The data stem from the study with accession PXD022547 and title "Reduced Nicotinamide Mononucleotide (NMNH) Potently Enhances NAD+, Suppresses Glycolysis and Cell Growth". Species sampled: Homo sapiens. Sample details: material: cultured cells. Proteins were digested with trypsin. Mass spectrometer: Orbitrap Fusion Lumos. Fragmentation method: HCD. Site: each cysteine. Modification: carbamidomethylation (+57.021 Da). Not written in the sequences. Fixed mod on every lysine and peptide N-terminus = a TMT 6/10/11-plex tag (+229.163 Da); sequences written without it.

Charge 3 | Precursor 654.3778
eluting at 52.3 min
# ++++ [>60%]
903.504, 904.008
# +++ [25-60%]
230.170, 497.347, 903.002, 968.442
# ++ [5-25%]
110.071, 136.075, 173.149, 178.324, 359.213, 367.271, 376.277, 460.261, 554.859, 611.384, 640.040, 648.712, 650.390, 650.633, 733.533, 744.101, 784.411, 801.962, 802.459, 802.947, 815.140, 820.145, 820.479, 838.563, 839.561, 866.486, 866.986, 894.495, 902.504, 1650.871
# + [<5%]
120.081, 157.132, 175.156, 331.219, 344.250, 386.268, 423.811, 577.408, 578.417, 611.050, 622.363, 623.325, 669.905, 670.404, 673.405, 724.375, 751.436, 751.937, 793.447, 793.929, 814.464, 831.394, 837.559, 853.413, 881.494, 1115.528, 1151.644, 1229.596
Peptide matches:
1. ETYTEDFIKK (99%)
Modifications: only the fixed ones; Molecular formula: C82[13C]12H148N15[15N]3O26; Matched intensity: 32%; Backbone bonds with an ion: 9 of 9; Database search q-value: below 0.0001; Protein: Small ribosomal subunit protein uS9m (MRPS9, P82933); Protein positions: 67-76; Order taken from the database: none
Matched peaks:
* 376.277 = y1
* 733.533 = y2
* 367.271 = y2(2+)
* 423.811 = y3(2+)
* 497.347 = y4(2+)
* 554.859 = y5(2+)
* 669.905 = y7(2+)
* 751.436 = y8(2+)
* 801.962 = y9(2+)
* 359.213 = b1
* 460.261 = b2
* 623.325 = b3
* 724.375 = b4
* 853.413 = b5
* 968.442 = b6
* 793.447 = y9-NH3(2+)
* 331.219 = a1
* 120.081 = immonium F
* 136.075 = immonium Y
* 230.170 = intact tag
* 670.404 = y7(2+) M+1
* 751.937 = y8(2+) M+1